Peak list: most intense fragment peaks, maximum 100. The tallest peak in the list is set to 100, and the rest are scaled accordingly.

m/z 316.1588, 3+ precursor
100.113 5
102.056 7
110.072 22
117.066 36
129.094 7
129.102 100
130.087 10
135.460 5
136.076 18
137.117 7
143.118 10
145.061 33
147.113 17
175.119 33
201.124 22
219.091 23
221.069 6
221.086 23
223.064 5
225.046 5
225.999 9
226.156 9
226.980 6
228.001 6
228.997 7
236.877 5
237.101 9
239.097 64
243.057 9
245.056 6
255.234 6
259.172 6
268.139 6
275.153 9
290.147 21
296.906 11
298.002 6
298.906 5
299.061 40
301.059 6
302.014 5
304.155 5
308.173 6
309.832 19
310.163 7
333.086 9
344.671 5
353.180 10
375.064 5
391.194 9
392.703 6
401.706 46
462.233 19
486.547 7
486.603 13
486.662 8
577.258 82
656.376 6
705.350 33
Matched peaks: 117.066 a2, 145.061 b2, 175.119 y1, 268.139 y7(3+), 290.147 y2, 344.671 y6-NH3(2+), 353.180 y6(2+), 391.194 y3, 392.703 y7-H2O(2+), 401.706 y7(2+), 462.233 y4, 577.258 y5, 705.350 y6
Proposed sequence: GSPKDATDR (0.99)
Modified residues: none
Theoretical neutral mass: 945.4516 Da
Share of listed intensity explained: 36%
Backbone bonds with an ion: 7 of 8
Protein match: Phospholipase A2, membrane associated (PLA2G2A, P14555)
Residues: 54-62
Species: Homo sapiens
Measured neutral mass: 945.455 Da
Order not fixed by the main ion series: G1-S2

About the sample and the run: This sample is of Homo sapiens origin. Recorded for this sample: material: prostate tissue (FFPE radical prostatectomy); extract: whole cell protein extract, SAX fractionated; method: Super-SILAC spike-in reference, Q Exactive. Proteolysis: trypsin. Acquired with HCD fragmentation.